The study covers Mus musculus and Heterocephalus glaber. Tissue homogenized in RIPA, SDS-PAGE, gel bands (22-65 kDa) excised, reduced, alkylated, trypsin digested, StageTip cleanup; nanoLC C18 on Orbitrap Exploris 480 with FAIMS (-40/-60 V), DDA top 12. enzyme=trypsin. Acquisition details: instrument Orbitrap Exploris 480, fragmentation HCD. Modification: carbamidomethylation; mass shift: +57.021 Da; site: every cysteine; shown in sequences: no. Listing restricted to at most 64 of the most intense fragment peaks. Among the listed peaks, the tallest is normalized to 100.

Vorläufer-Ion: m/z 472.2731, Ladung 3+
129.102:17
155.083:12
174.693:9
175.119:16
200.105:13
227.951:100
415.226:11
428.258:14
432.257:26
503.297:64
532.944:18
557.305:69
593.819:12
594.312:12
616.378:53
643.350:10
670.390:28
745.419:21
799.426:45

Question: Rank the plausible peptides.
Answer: GRTLEIELAKER - near certain

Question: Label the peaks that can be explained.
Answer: y1 at 175.119; y3 at 432.257; y4 at 503.297; y5 at 616.378; y6 at 745.419; b4 at 428.258; b5 at 557.305; b6 at 670.390; b7 at 799.426; y3-NH3 at 415.226

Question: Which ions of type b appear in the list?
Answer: b4, b5, b6 and b7.

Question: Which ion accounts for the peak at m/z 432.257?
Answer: Peak m/z 432.257 -> y3: the last 3 residues (KER), charge 1+.

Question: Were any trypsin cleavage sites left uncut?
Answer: Missed cleavage count: 2; located after R2 and K10.

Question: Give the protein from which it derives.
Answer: Plasmalemma vesicle-associated protein isoform X1 (Plvap, A0AAX6QDD2, Heterocephalus glaber), residues 165 to 176.